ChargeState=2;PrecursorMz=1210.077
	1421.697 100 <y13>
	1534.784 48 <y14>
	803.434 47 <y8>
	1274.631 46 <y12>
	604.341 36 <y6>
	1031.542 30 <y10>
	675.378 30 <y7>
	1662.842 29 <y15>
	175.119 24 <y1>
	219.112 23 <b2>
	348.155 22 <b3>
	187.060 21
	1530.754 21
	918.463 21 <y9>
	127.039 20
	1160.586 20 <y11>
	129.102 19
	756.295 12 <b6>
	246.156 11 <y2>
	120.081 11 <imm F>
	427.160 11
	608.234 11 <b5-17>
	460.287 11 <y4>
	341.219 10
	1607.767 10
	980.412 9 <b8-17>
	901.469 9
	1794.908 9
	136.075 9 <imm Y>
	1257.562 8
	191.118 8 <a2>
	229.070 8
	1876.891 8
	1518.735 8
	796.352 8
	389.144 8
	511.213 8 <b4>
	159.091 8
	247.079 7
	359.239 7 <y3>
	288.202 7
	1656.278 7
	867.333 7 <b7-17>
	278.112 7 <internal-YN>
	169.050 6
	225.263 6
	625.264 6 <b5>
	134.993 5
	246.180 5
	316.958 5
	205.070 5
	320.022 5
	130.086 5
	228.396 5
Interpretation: AFEYNMQIFNELDQAGSTLAR at M+1 (0.90)
Elemental formula: C106H160N28O35S
Calculated monoisotopic mass: 2417.1322 Da
Organism: Homo sapiens
Residues whose order the peaks leave open: A1-F2, G16-S17

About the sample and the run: Sample: Homo sapiens. Sample conditions: strain: HEK293; material: cells; method: affinity purification LC-MS/MS, Q Exactive. Peptides were generated by digestion with trypsin. Which fragmentation method? HCD.